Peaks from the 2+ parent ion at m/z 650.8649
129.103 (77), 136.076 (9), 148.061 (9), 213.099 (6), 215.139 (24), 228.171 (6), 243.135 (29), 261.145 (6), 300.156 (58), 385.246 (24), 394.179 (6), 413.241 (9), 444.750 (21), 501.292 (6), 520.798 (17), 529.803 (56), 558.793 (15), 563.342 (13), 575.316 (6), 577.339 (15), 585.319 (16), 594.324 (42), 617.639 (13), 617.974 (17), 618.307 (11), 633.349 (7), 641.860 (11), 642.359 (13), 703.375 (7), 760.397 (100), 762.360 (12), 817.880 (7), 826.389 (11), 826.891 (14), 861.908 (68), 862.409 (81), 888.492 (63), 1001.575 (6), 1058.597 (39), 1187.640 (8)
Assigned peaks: 148.061: y1, 261.145: y2, 575.316: y5, 703.375: y6, 760.397: y7, 888.492: y8, 444.750: y8^2, 1001.575: y9, 501.292: y9^2, 1058.597: y10, 529.803: y10^2, 1187.640: y11, 594.324: y11^2, 243.135: b2, 300.156: b3, 413.241: b4, 520.798: b10^2, 577.339: b11^2, 585.319: y11-18^2, 215.139: a2, 385.246: a4, 641.860: prec-18^2, 642.359: prec-17^2
Interpretation: IEGLKGQRASLE
Posterior probability: 0.99
Lower-ranked matches: none
Mods: none
Calculated monoisotopic mass: 1299.7147 Da
Backbone bonds with an ion: 9 of 11
Organism: Homo sapiens
Order taken from the database: R8-S10

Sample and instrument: The material is from Homo sapiens. Sample details: material: cell lysate affinity pull-down; extract: anti-HA pull-down. Proteins were subjected to digestion with Glu-C. Fragmentation by HCD; spectra measured on Orbitrap Fusion Lumos.